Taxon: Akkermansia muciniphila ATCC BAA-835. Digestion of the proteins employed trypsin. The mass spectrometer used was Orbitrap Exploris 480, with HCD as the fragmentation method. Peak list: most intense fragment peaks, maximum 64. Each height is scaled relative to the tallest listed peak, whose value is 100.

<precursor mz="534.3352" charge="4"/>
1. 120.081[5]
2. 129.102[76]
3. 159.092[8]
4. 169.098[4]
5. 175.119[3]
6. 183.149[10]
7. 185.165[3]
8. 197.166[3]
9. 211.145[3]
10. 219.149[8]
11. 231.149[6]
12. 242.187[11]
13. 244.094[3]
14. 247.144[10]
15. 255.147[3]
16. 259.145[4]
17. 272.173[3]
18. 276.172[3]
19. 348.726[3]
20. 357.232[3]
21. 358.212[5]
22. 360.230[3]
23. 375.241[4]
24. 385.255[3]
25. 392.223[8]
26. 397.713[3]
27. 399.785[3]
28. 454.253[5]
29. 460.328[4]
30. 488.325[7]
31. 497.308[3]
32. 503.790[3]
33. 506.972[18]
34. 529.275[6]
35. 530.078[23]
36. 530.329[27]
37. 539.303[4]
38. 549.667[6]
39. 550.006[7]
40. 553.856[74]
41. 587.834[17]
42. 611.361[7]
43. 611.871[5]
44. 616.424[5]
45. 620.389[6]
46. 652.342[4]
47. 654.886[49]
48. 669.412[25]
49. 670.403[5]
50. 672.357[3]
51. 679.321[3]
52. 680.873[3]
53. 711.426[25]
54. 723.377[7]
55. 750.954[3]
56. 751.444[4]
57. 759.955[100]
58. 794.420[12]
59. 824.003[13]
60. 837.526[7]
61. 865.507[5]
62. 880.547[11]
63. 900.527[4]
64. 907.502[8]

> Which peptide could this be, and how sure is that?
KFVLKPLSDIRPELILPR
ID confidence: very strong

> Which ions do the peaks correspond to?
mz,ion
120.081,imm. F
175.119,y1+
183.149,int(PL-CO)
211.145,int(PL)
219.149,int(FV-CO)
242.187,int(LK)
247.144,int(FV)
255.147,y2-NH3+
259.145,b2-NH3+
272.173,y2+
276.172,b2+
348.726,b6-NH3++
357.232,b3-H2O+
358.212,b3-NH3+
360.230,int(FVL)
375.241,b3+
385.255,y3+
460.328,a4+
488.325,b4+
497.308,y8++
506.972,y13+++
530.078,precursor-NH3++++
530.329,precursor-NH3++++ 13C
549.667,y14+++
550.006,y14+++ 13C
553.856,y9++
611.361,y10++
616.424,b5+
620.389,y16+++
654.886,y11++
669.412,y17+++
711.426,y12++
750.954,y13-H2O++
751.444,y13-NH3++
759.955,y13++
824.003,y14++
837.526,y7+
880.547,y15++
Looks chimeric with: QDWPAVIAAADKYR (3+, m/z 535.28): b2+ 244.094, y5+ 652.342, y6+ 723.377, y7+ 794.420, y8+ 907.502